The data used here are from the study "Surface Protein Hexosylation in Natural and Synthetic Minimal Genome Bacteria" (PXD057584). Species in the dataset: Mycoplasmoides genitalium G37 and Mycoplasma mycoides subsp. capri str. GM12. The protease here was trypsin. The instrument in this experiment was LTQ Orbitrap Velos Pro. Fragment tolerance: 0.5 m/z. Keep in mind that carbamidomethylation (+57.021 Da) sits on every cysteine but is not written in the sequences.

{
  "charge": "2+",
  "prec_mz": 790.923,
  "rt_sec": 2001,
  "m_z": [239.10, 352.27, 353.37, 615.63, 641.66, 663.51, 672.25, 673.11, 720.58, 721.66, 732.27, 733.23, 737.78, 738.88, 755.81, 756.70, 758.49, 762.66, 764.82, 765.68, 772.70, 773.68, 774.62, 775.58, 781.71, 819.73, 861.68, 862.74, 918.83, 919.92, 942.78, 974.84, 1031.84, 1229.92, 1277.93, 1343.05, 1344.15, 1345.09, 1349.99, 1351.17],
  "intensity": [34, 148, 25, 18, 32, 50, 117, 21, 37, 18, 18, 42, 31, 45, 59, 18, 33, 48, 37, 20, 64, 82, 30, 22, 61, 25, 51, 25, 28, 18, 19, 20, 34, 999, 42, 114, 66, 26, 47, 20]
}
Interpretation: THLPTGIVVTSQDGR 99%
Mods: none
Matched intensity: 64%
Cleavages seen: 7 of 14
Protein match: Peptide chain release factor 1 (prfA, Q6MU89)
Location: 249-263
Observed mass: 1579.831 Da
Termini: one end was not made by the enzyme
Order not shown by the fragments: T1-H2, P4-T5, G6-I7, T10-D13, G14-R15
Ion assignments: 663.51 -> y6; 672.25 -> y13++; 720.58 -> b7; 721.66 -> b7 isotope; 762.66 -> y7; 819.73 -> b8; 861.68 -> y8; 862.74 -> y8 isotope; 918.83 -> b9; 919.92 -> b9 isotope; 1031.84 -> y10; 1229.92 -> y12; 1343.05 -> y13; 1344.15 -> y13 isotope; 1349.99 -> b13; 1351.17 -> b13 isotope